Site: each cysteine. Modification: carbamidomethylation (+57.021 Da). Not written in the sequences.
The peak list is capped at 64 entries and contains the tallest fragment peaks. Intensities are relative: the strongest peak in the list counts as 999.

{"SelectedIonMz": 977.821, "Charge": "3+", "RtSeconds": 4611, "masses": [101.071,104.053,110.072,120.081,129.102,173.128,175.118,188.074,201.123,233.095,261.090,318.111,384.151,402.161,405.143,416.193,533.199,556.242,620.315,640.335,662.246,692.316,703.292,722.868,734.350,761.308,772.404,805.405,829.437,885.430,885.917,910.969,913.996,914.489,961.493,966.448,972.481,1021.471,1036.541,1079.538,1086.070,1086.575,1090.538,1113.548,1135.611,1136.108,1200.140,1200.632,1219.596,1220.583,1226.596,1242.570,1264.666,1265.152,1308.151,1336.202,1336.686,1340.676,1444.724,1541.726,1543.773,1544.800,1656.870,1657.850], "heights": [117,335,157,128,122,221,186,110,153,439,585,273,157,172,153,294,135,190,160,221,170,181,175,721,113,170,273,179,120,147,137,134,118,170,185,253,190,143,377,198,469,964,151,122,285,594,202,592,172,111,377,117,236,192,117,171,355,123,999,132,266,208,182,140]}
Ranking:
1. MEGSQEVVNMAVIVPKEEGVISVSEDR, 99%
PTMs: none; Formula: C123H207N33O45S2; Source protein: WD repeat and FYVE domain-containing protein 2 (WDFY2, Q96P53); Species: Homo sapiens; Measured neutral mass: 2930.441 Da
Peak identities:
m/z 175.118: y1+
m/z 692.316: y6+
m/z 805.405: y7+
m/z 961.493: y9+
m/z 1090.538: y10+
m/z 1219.596: y11+
m/z 1444.724: y13+
m/z 722.868: y13++
m/z 1543.773: y14+
m/z 772.404: y14++
m/z 1656.870: y15+
m/z 913.996: y17++
m/z 1036.541: y19++
m/z 1086.070: y20++
m/z 1135.611: y21++
m/z 1200.140: y22++
m/z 1336.202: y25++
m/z 261.090: b2+
m/z 318.111: b3+
m/z 405.143: b4+
m/z 533.199: b5+
m/z 662.246: b6+
m/z 761.308: b7+
m/z 402.161: y3-NH3+
m/z 233.095: a2+
m/z 173.128: internal-IS-CO
m/z 201.123: internal-IS
m/z 416.193: internal-VNMA
m/z 101.071: Q immonium
m/z 104.053: M immonium
m/z 914.489: y17++ isotope
m/z 1086.575: y20++ isotope
m/z 1136.108: y21++ isotope

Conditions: Taxonomy: Homo sapiens. Recorded for this sample: extract: whole proteome; method: triplex SILAC (light/medium/heavy), basic reversed-phase fractionation, Q Exactive; silac mix: light DMSO, medium lenalidomide 1 uM, heavy lenalidomide 10 uM; fraction: 02. The proteins were cleaved with trypsin. Fragmentation = HCD.